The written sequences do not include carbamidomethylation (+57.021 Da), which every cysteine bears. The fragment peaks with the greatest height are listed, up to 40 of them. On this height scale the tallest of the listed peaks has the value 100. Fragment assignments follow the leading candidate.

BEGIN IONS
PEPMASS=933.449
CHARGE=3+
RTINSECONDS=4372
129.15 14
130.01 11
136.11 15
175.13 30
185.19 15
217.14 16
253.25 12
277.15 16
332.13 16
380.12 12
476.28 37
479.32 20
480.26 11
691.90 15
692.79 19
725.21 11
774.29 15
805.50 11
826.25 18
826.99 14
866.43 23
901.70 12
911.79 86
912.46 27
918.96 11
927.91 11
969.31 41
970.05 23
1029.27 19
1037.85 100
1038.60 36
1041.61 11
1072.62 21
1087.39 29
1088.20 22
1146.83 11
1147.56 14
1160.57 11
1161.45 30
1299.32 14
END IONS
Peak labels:
136.11 imm(Y)
175.13 y1
185.19 b2-H2O
332.13 b3-H2O
476.28 y4
479.32 b4
725.21 b6 or y22+++
774.29 b15++ or y23+++
866.43 y25+++
911.79 y19++
969.31 y20++
1037.85 y21++
1087.39 y22++
1147.56 b10
1160.57 y23++
Best candidate: TTFEFVHDGLGAQSGIGGGGRYDGLMR
Reliability: 0.90
Other candidates: none
Modified residues: none; Calculated monoisotopic mass: 2797.3242 Da; Intensity explained: 53%; From protein: Histidine--tRNA ligase (hisS, A0QWK7); Organism: Mycolicibacterium smegmatis; Order not fixed by the main ion series: F3-E4, G9-L10, G11-D23, G24-M26

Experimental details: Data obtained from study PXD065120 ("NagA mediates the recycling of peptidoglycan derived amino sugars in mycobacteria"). The sample analysed here came from Mycolicibacterium smegmatis. Digested with trypsin. Instrument of acquisition: Orbitrap Fusion. The fragment scans are low resolution (about ±0.5 m/z).